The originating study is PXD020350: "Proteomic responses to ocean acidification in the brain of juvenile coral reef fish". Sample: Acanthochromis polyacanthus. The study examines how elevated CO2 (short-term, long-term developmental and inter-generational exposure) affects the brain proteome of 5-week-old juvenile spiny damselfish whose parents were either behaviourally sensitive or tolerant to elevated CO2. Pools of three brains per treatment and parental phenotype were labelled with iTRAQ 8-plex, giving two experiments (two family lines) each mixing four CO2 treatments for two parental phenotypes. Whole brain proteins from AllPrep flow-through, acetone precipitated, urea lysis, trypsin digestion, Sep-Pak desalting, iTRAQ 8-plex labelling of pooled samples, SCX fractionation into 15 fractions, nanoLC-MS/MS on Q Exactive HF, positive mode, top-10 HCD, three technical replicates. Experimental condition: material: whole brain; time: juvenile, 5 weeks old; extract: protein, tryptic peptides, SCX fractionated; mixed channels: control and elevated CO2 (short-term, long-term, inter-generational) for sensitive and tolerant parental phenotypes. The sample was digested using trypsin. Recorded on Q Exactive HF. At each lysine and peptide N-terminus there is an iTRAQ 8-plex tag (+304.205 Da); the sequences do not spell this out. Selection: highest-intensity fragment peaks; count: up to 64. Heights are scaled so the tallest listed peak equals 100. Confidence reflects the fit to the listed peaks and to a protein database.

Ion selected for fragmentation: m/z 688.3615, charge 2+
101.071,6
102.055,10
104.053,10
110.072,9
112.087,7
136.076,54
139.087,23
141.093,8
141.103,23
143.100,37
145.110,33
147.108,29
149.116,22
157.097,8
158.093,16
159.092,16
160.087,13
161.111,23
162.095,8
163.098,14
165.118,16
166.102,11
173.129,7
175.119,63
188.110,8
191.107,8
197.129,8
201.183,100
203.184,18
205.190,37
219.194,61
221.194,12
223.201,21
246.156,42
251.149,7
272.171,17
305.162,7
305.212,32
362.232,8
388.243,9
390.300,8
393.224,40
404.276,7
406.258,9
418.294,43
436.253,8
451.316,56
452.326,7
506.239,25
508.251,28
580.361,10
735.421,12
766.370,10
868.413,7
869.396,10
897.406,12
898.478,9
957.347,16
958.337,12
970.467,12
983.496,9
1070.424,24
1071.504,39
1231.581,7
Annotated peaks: 112.09 is imm(R-NH3), 158.09 is y1-NH3, 175.12 is y1, 305.16 is y2-NH3, 305.21 is tag ion, 393.22 is y3, 406.26 is b1, 508.25 is y4, 970.47 is y8, 983.50 is b6
ID: TSFLDDAFR, probability 99%
Mods: only the fixed ones
Precursor mass error: -0.1 ppm
Intensity explained: 17%
Bond coverage: 4 of 8
Protein's organism: Acanthochromis polyacanthus
Stretches of unproven order: S2-D5, A7-F8